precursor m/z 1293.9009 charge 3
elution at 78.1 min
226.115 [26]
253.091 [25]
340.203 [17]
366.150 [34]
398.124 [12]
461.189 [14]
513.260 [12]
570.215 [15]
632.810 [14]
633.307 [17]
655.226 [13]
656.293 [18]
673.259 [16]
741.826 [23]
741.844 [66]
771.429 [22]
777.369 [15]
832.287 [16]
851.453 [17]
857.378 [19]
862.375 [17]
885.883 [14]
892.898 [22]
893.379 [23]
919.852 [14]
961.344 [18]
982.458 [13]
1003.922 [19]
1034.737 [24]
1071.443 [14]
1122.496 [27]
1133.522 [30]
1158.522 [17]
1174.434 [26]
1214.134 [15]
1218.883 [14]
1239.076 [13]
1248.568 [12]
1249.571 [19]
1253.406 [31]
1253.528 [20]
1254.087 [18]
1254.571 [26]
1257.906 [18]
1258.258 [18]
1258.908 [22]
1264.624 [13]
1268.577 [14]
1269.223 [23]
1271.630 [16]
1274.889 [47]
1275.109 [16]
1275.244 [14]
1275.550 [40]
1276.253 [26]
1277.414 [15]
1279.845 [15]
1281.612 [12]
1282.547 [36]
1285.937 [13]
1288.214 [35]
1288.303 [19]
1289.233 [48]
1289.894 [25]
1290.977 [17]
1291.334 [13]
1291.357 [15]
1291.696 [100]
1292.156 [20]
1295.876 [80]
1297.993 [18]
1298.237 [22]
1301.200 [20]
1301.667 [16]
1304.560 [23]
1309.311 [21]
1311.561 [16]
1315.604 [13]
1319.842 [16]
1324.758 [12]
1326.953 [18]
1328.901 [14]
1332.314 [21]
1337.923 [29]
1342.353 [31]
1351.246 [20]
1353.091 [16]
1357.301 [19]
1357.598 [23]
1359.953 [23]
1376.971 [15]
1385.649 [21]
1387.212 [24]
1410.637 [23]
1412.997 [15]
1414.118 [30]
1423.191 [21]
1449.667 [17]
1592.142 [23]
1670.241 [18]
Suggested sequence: (+57.02)-GDQDAGAC(+57.02)EVNPLAC(+57.02)LPQAAAC(+57.02)APDLPAFSHGGFSHN
Confidence: long shot
Neutral mass: 3878.681 Da
Peak assignments: {"253.091": "y2-NH3", "655.226": "b7-NH3", "741.844": "y14++", "777.369": "y15++", "832.287": "b8", "857.378": "y16++", "892.898": "y17++", "961.344": "b9", "1174.434": "b11", "1248.568": "y24++", "1288.214": "prec-NH3+++", "1385.649": "y13", "1410.637": "y27++"}

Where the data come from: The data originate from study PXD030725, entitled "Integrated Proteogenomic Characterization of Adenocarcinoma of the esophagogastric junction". Source species: Homo sapiens. Recorded for this sample: material: esophagogastric junction tissue. The digesting enzyme was trypsin. Spectrometer: autoflex.